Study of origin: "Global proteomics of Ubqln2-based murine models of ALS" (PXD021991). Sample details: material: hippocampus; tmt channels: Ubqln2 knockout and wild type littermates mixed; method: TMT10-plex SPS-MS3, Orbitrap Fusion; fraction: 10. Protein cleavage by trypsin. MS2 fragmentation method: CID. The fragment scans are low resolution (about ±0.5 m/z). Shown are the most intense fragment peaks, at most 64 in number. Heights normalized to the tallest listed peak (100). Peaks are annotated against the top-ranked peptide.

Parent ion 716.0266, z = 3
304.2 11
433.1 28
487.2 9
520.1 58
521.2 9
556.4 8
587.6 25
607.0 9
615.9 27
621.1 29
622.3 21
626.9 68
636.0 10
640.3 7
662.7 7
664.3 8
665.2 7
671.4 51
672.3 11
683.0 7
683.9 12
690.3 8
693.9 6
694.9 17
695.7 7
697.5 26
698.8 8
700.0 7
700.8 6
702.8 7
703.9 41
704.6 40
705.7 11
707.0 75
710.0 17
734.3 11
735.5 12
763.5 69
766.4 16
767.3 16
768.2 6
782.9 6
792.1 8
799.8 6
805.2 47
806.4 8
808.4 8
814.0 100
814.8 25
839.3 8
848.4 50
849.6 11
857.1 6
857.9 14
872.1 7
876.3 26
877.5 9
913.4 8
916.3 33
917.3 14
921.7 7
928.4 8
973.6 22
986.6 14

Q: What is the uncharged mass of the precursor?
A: The m/z less the proton mass (1.00728), all multiplied by 3, is 2145.058 Da.

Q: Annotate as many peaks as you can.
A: 304.2 is y_2; 433.1 is y_3; 520.1 is y_4; 621.1 is y_5; 734.3 is y_6; 805.2 is y_7; 876.3 is y_8; 615.9 is y_12^2; 916.3 is b_6; 636.0 is b_10^2; 671.4 is b_11^2; 707.0 is b_12^2; 763.5 is b_13^2; 814.0 is b_14^2; 986.6 is b_17^2; 626.9 is b_10-18^2; 848.4 is b_15-18^2; 710.0 is parent-18^3; 521.2 is y_4 isotope; 806.4 is y_7 isotope; 877.5 is y_8 isotope; 917.3 is b_6 isotope

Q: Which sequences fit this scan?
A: (tmt)-C(cam)SNEPVGPSIAALTSEER - 0.99

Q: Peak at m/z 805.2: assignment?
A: That's y_7 at m/z 805.2, in other words the last 7 residues (ALTSEER), charge 1+.

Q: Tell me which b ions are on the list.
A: b6, b10, b11, b12, b13, b14 and b17.